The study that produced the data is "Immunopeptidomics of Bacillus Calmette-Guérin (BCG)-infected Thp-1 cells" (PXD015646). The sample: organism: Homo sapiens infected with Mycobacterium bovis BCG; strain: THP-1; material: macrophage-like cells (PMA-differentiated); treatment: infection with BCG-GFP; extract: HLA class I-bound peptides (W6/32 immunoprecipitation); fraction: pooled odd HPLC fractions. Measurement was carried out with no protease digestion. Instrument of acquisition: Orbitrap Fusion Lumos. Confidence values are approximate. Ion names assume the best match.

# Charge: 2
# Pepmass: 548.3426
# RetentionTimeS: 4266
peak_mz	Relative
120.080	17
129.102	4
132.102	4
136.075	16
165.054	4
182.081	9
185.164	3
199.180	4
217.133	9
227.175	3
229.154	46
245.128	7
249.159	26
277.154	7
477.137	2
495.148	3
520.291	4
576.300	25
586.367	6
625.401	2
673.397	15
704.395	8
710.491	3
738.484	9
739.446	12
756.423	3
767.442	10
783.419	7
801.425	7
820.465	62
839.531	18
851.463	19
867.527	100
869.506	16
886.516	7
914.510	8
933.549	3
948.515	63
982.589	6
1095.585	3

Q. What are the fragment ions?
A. 867.527 is b7, 229.154 is y2, 839.531 is a7, 869.506 is y7, 738.484 is b6, 982.589 is y8, 199.180 is a2, 132.102 is y1, 756.423 is y6, 227.175 is b2, 710.491 is a6, 625.401 is b5

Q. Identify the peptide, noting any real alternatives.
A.
1) ILIRELEPL (99%)
Probable second peptide in the scan: FPFKPPSIY, 2+, precursor 548.30. Ions: 182.081 is y1, 245.128 is b2, 520.291 is b4, 576.300 is y5, 704.395 is y6, 801.425 is b7, 851.463 is y7, 914.510 is b8, 948.515 is y8